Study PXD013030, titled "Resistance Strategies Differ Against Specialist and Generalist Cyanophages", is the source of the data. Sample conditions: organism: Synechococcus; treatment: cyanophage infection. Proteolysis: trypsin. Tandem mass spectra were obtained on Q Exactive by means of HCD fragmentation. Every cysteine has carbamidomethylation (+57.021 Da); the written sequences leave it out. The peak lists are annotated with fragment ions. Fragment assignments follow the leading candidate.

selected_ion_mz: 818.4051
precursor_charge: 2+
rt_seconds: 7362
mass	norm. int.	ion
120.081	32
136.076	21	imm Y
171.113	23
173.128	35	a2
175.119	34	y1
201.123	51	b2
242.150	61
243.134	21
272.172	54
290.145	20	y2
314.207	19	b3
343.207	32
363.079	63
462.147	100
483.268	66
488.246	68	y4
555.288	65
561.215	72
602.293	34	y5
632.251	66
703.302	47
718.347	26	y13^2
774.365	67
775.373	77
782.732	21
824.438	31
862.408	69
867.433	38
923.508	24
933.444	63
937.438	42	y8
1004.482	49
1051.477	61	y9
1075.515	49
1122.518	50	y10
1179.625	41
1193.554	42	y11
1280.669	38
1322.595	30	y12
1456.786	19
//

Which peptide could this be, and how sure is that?
SIIEAANYATNPTN(deam)R (confidence 0.98)

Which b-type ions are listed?
b2 and b3.